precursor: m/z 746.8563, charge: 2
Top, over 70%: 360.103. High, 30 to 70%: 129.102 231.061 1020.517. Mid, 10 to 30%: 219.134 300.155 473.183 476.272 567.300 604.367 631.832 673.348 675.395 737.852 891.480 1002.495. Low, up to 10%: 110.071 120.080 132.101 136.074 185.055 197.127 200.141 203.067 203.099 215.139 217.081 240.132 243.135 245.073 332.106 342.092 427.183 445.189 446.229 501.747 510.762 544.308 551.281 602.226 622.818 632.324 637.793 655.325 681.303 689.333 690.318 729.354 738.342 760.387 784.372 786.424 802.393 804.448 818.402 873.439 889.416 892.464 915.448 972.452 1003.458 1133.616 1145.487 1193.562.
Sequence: DDEIESEAKKESL (prob. 99%)
PTMs: none
Formula: C61H101N15O28
Error: +2.7 ppm
Explained intensity: 65%
From protein: Nexilin (NEXN, Q0ZGT2)
Neutral mass: 1491.698 Da
Peak assignments: 132.101 is y1; 203.067 is a2; 215.139 is internal EI-CO; 217.081 is internal ES; 219.134 is y2; 231.061 is b2; 243.135 is internal EI; 332.106 is a3; 342.092 is b3-H2O; 360.103 is b3; 445.189 is a4; 473.183 is b4; 476.272 is y4; 510.762 is y9++; 567.300 is y10++; 602.226 is b5; 604.367 is y5; 622.818 is y11-H2O++; 631.832 is y11++; 637.793 is b11++; 675.395 is y6; 681.303 is b12++; 689.333 is y12++; 737.852 is precursor-H2O++; 738.342 is precursor-NH3++; 786.424 is y7-H2O; 804.448 is y7; 891.480 is y8; 1002.495 is y9-H2O; 1020.517 is y9; 1133.616 is y10

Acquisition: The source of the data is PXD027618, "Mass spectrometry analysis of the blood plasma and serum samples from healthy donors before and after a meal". In terms of species, the sample is from Homo sapiens. Recorded for this sample: material: blood serum; clinical group: healthy; extract: endogenous peptides (below 10 kDa ultrafiltrate, C18 desalted). There was no protease digestion in this experiment. For these measurements the instrument was Q Exactive HF.